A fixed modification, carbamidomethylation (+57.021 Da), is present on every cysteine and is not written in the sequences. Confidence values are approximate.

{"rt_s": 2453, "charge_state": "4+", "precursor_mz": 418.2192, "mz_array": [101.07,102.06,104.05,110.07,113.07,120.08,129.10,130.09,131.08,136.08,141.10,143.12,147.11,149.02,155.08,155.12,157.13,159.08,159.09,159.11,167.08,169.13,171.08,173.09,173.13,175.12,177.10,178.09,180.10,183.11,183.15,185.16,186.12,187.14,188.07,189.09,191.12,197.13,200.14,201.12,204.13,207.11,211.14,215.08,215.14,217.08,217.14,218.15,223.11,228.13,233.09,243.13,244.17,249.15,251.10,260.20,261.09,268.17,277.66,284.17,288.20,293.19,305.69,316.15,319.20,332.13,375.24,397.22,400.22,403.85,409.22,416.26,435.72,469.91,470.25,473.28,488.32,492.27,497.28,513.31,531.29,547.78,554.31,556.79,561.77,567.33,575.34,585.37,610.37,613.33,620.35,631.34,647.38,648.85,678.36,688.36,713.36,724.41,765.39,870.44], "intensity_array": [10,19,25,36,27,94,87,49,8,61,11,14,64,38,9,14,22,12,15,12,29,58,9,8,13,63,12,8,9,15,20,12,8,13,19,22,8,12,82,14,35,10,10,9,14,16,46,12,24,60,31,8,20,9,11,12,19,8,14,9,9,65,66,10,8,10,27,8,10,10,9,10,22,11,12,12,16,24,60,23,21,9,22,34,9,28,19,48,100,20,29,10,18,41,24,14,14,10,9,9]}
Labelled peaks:
- 102.06: imm(E)
- 104.05: imm(M)
- 110.07: imm(H)
- 129.10: y1-H2O
- 130.09: y1-NH3
- 147.11: y1
- 200.14: y2-H2O
- 201.12: y2-NH3
- 217.14: a2
- 218.15: y2
- 319.20: y3
- 409.22: y10+++
- 435.72: y7++
- 492.27: y8++
- 547.78: y9-H2O++
- 556.79: y9++
- 613.33: y10++
- 648.85: y11++
- 713.36: y12++
- 870.44: y7
First choice: IMEAIELHREETAK
Confidence: 99%
Competing matches: none
Calculated mass: 1668.8505 Da | Explained intensity: 27% | Cleavages seen: 9 of 13 | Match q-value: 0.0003 | Precursor neutral mass: 1668.848 Da

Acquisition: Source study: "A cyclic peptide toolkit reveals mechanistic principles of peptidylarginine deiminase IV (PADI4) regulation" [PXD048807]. Source species: Mus musculus. Recorded for this sample: strain: E14 mouse embryonic stem cells; material: cell lysate; genotype: stable expression of human PADI4; extract: cyclic peptide pull-down. The digesting enzyme was trypsin. MS/MS on Q Exactive, fragmentation by HCD.